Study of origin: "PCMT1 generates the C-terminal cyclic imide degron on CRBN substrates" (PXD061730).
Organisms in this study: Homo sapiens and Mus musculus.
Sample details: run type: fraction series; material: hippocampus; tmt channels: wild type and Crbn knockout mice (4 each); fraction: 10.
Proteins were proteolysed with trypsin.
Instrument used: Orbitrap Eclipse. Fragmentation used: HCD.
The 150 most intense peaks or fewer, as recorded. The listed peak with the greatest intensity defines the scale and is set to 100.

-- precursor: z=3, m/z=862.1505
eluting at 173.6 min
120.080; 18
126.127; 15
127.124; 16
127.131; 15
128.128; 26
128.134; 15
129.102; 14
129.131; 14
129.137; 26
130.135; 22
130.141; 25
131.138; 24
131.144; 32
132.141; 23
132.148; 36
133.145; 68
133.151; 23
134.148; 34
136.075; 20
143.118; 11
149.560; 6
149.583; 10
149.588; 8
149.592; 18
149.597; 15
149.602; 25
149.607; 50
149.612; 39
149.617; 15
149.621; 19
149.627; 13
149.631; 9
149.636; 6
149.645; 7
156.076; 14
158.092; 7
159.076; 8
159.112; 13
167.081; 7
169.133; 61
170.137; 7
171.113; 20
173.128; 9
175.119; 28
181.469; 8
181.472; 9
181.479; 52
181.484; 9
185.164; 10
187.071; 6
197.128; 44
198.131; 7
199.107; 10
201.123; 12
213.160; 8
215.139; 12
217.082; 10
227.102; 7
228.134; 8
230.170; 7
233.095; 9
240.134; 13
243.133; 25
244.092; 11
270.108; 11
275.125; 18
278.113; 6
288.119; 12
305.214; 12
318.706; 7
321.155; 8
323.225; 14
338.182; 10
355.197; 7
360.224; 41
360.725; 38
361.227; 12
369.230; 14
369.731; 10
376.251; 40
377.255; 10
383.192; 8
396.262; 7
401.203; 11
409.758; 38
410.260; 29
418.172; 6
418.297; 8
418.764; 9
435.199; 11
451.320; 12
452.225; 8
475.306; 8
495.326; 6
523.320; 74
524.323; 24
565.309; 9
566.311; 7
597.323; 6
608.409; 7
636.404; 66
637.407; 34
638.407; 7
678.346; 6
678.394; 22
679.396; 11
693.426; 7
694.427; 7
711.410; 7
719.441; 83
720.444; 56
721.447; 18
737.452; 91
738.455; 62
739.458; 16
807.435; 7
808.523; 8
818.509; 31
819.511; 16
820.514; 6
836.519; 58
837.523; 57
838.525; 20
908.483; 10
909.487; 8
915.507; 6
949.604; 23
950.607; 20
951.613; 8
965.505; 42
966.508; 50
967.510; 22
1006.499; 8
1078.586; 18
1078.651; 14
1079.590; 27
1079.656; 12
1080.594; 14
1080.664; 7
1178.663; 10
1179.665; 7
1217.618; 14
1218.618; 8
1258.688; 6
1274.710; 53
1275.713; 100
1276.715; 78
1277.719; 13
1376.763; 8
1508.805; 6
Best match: (+304.21)-AFITVLEMTPVLGTEIINYR (prob. 99%)
Modifications: a TMTpro tag on the N-terminus
Elemental formula: C113[13C]7H195N25[15N]2O33S
Calculated monoisotopic mass: 2583.4307 Da
Precursor error: -0.4 ppm
Matched intensity: 65%
Precursor neutral mass: 2583.430 Da
Stretches of unproven order: M8-T9, P10-V11
Fragment assignments: 120.080: imm F | 126.127: reporter | 127.124: reporter | 127.131: reporter | 128.128: reporter | 128.134: reporter | 129.131: reporter | 129.137: reporter | 130.135: reporter | 130.141: reporter | 131.138: reporter | 131.144: reporter | 132.141: reporter | 132.148: reporter | 133.145: reporter | 133.151: reporter | 134.148: reporter | 136.075: imm Y | 143.118: internal LG-CO | 158.092: y(1)-NH3 | 159.076: internal GT | 169.133: internal PV-CO | 170.137: internal PV-CO+i | 171.113: internal LG | 173.128: internal TV-CO | 175.119: y(1) | 185.164: internal VL-CO | 197.128: internal PV | 198.131: internal PV+i | 199.107: internal TP | 201.123: internal TV | 213.160: internal VL | 215.139: internal IT | 228.134: internal IN | 233.095: internal MT | 243.133: internal LE | 270.108: internal GTE-H2O | 278.113: internal NY | 288.119: internal GTE | 305.214: intact tag | 321.155: y(2)-NH3 | 338.182: y(2) | 376.251: b(1) | 377.255: b(1)+i | 401.203: internal LGTE | 435.199: y(3)-NH3 | 452.225: y(3) | 495.326: a(2) | 523.320: b(2) | 524.323: b(2)+i | 565.309: y(4) | 566.311: y(4)+i | 597.323: internal PVLGTE | 608.409: a(3) | 636.404: b(3) | 637.407: b(3)+i | 638.407: b(3)+2i | 678.394: y(5) | 679.396: y(5)+i | 719.441: b(4)-H2O | 720.444: b(4)-H2O+i | 721.447: b(4)-H2O+2i | 737.452: b(4) | 738.455: b(4)+i | 739.458: b(4)+2i | 807.435: y(6) | 808.523: a(5) | 818.509: b(5)-H2O | 819.511: b(5)-H2O+i | 820.514: b(5)-H2O+2i | 836.519: b(5) | 837.523: b(5)+i | 838.525: b(5)+2i | 908.483: y(7) | 909.487: y(7)+i | 949.604: b(6) | 950.607: b(6)+i | 951.613: b(6)+2i | 965.505: y(8) | 966.508: y(17)-NH3(2+) | 1078.586: y(9) | 1078.651: b(7) | 1079.656: b(7)+i | 1080.664: b(7)+2i | 1274.710: y(11)